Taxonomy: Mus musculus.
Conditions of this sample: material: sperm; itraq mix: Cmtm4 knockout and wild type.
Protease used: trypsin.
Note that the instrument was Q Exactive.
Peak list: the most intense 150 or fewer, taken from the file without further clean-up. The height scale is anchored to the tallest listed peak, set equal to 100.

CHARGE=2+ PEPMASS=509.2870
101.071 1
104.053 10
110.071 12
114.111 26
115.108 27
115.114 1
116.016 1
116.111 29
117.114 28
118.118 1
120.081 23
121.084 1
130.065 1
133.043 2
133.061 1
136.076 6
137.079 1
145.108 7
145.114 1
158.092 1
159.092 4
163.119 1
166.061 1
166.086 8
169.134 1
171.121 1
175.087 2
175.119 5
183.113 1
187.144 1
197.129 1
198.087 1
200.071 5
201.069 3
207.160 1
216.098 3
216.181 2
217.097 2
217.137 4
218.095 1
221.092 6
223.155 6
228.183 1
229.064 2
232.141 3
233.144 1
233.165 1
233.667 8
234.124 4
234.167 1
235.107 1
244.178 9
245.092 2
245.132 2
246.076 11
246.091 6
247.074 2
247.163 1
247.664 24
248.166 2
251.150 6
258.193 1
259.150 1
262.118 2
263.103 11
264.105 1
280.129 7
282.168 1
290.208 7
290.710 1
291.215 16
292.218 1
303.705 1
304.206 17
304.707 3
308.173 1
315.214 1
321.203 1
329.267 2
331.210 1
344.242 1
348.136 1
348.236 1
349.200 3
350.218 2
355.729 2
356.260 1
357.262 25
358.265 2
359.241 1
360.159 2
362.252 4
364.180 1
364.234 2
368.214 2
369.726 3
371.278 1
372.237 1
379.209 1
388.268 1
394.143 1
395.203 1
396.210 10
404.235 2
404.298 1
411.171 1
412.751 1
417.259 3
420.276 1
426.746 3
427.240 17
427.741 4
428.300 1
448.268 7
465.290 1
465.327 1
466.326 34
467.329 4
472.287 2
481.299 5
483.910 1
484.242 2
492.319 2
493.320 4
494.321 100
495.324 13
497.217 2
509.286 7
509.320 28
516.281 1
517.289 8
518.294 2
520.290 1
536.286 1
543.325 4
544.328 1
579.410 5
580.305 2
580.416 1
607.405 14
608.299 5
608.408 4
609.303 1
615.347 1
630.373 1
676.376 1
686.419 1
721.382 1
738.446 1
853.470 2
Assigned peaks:
- 104.053: immonium M
- 110.071: immonium H
- 114.111: reporter ion
- 115.108: reporter ion
- 115.114: reporter ion
- 116.111: reporter ion
- 117.114: reporter ion
- 118.118: reporter ion M+1
- 120.081: immonium F
- 121.084: immonium F M+1
- 145.108: intact tag
- 166.086: y1+
- 216.181: a1+
- 217.137: internal-IM-CO
- 218.095: internal-MN-CO
- 223.155: internal-IH-CO
- 244.178: b1+
- 245.132: internal-IM
- 246.091: internal-MN
- 251.150: internal-IH
- 262.118: y2-H2O+
- 263.103: y2-NH3+
- 264.105: y2-NH3+ M+1
- 280.129: y2+
- 304.206: b4++
- 304.707: b4++ M+1
- 329.267: a2+
- 357.262: b2+
- 358.265: b2+ M+1
- 364.234: internal-IHI
- 369.726: b5++
- 394.143: y3-NH3+
- 411.171: y3+
- 426.746: b6++
- 466.326: a3+
- 467.329: a3+ M+1
- 494.321: b3+
- 495.324: b3+ M+1
- 509.286: parent++
- 579.410: a4+
- 580.416: a4+ M+1
- 607.405: b4+
- 608.408: b4+ M+1
- 738.446: b5+
What it could be:
1. [+144.1021]-VIHIMNF - favoured
2. [+144.1021]-VIHLMNF - outside chance
The I/L forms fit the peaks equally well.
Observed mass: 1016.559 Da